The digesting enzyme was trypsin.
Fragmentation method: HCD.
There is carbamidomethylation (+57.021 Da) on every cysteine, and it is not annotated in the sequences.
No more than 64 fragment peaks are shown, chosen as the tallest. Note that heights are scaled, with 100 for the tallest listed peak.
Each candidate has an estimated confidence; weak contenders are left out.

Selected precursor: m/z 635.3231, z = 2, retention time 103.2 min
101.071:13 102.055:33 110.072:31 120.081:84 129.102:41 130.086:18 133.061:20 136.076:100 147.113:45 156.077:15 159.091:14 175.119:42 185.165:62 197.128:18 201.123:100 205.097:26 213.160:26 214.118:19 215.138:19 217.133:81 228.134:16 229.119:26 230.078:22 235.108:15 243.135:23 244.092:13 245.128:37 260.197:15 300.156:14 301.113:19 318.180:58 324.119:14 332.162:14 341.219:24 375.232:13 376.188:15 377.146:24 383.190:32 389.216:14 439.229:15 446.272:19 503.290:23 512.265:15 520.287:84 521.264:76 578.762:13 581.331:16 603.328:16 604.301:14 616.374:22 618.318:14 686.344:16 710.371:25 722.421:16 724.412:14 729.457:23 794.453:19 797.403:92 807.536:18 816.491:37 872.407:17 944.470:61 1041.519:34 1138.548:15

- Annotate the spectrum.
  102.055 is immonium E; 120.081 is immonium F; 129.102 is y1-H2O; 130.086 is y1-NH3; 147.113 is y1; 201.123 is a2; 229.119 is b2; 332.162 is PFS internal; 512.265 is y9-H2O++; 521.264 is y9++; 581.331 is y5; 710.371 is y6; 797.403 is y7; 944.470 is y8; 1041.519 is y9

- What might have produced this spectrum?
  DIPFSESFTVK - 0.99

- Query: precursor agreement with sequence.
  The theoretical value, m/z 635.3217, yields a relative error of +2.2 ppm.

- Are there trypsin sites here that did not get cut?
  Missed cleavages: none.

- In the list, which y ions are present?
  y1, y5, y6, y7, y8 and y9.